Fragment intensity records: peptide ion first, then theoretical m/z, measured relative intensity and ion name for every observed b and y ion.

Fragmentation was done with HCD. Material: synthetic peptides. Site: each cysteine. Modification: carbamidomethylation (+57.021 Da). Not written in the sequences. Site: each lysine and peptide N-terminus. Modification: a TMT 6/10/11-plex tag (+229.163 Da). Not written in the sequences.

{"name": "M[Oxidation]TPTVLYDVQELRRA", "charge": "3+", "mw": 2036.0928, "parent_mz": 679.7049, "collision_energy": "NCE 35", "mz": [246.156, 258.174, 322.696, 377.206, 386.725, 436.259, 478.253, 493.773, 575.306, 631.846, 644.384, 676.354, 681.380, 772.442, 775.422, 780.431, 830.954, 871.511, 888.506, 986.538, 1149.601, 1166.596], "I": [97, 139, 28, 28, 28, 999, 55, 28, 42, 42, 194, 111, 42, 83, 139, 819, 125, 139, 97, 55, 42, 42], "assignment": ["y2", "y4(2+)", "y5(2+)", "b1", "y6(2+)", "y7(2+)", "b2", "y8(2+)", "b3", "y10(2+)", "y5", "b4", "y11(2+)", "y6", "b5", "y13(2+)", "y14(2+)", "y7", "b6", "y8", "y9", "b8"]}

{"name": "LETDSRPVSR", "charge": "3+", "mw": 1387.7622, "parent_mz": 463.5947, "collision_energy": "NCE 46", "mz": [175.119, 229.640, 262.151, 307.690, 343.254, 351.206, 361.219, 458.272, 466.256, 472.297, 523.765, 573.345, 688.371, 775.404], "I": [599, 180, 190, 20, 340, 529, 220, 999, 30, 340, 20, 100, 290, 30], "assignment": ["y1", "y4(2+)", "y2", "y5(2+)", "b1", "y6(2+)", "y3", "y4", "b6(2+)", "b2", "y9(2+)", "b3", "b4", "b5"]}

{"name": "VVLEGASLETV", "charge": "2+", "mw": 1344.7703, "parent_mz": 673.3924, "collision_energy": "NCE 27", "mz": [118.086, 219.134, 348.177, 428.307, 541.391, 670.434, 727.455, 798.492, 885.524, 998.608, 1127.651], "I": [120, 989, 140, 80, 110, 240, 180, 669, 999, 430, 929], "assignment": ["y1", "y2", "y3", "b2", "b3", "b4", "b5", "b6", "b7", "b8", "b9"]}